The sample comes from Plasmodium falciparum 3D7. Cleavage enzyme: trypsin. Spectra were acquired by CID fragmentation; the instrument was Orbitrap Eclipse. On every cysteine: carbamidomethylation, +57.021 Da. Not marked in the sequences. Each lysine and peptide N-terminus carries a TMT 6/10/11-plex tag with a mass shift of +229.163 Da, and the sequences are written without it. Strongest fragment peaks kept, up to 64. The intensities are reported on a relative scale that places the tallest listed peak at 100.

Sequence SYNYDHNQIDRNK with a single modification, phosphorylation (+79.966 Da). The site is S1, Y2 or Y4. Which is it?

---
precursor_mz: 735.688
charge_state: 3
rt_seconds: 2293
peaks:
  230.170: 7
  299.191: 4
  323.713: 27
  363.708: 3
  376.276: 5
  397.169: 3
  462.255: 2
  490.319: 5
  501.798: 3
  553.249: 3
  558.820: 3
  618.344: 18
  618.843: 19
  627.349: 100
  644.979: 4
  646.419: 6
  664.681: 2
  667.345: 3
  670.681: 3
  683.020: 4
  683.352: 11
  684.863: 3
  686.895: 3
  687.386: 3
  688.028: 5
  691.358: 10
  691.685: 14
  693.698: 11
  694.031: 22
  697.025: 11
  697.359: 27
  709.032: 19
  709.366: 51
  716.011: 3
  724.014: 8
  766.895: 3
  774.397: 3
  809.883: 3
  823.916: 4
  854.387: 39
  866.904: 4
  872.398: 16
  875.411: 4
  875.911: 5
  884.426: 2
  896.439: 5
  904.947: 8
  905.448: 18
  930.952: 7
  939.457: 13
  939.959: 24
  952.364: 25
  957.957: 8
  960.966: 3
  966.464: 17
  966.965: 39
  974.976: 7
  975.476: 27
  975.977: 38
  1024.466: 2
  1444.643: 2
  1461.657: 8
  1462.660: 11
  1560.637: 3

Site assignment: S1 (S[+79.9663]YNYDHNQIDRNK). With the modification on S1 there is a fit to b1 at 397.169 and y12++ at 904.947; with it on Y2 there is not. The assignment to S1 agrees with b1 at 397.169 and y12++ at 904.947, while the assignment to Y4 does not.

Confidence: confident
Marked peaks: 376.28 (y1), 490.32 (y2), 646.42 (y3), 323.71 (y3++), 501.80 (y6++), 558.82 (y7++), 627.35 (y8++), 684.86 (y9++), 904.95 (y12++), 397.17 (b1), 952.36 (b5), 618.34 (y8-H2O++), 896.44 (y12-NH3++), 462.26 (b2-H3PO4), 854.39 (b5-H3PO4), 553.25 (b7-H3PO4++), 1461.66 (b10-H3PO4), 230.17 (whole tag), 618.84 (y8-H2O++ isotope), 1462.66 (b10-H3PO4 isotope)